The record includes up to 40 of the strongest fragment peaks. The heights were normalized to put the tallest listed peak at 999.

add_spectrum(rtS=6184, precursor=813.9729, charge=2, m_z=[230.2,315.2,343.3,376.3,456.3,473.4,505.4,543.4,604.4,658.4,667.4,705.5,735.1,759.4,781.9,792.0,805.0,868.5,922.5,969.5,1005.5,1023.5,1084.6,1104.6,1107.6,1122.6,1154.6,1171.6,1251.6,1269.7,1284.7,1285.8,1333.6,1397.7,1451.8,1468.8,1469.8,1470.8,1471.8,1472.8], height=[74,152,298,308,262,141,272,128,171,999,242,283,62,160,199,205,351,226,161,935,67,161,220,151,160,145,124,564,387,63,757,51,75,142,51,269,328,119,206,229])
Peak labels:
m/z 315.2: a1
m/z 343.3: b1
m/z 376.3: y1
m/z 456.3: b2
m/z 505.4: y2
m/z 543.4: b3
m/z 604.4: y3
m/z 658.4: b4
m/z 705.5: y4
m/z 759.4: b5
m/z 805.0: parent-H2O 2+
m/z 868.5: y5
m/z 922.5: b6
m/z 969.5: y6
m/z 1005.5: b7-H2O
m/z 1023.5: b7
m/z 1084.6: y7
m/z 1104.6: b8-H2O
m/z 1122.6: b8
m/z 1154.6: y8-NH3
m/z 1171.6: y8
m/z 1251.6: b9
m/z 1284.7: y9
m/z 1285.8: y9 13C
Peptide call: [TMT6plex]-ILSDTYTVEK[TMT6plex]
Confidence: very strong
PTMs: a TMT 6/10/11-plex tag on the N-terminus and a TMT 6/10/11-plex tag on K10 | Formula: C68[13C]8H125N13[15N]2O23 | Calculated monoisotopic mass: 1625.9282 Da | Precursor error: +1.9 ppm | Intensity explained: 74% | Bond coverage: 9 of 9 | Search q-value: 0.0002 | Source protein: HAUS augmin-like complex subunit 4 (HAUS4, Q9H6D7) | Precursor neutral mass: 1625.931 Da

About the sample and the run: The material is from Homo sapiens. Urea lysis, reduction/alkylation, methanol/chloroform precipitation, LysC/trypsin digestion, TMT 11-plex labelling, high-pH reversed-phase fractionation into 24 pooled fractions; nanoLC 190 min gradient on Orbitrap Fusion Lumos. Sample details: run type: fraction series; strain: Jurkat; material: cells; health: T-cell acute lymphoblastic leukemia cell line; time: 4 hours; tmt channels: vehicle (DMSO) x3, ALV1 1 µM, ALV2 1 µM; fraction: 1. The enzyme used for digestion was trypsin. Recorded with CID fragmentation (instrument: Orbitrap Fusion Lumos). MS2 resolution: low (0.5 m/z tolerance).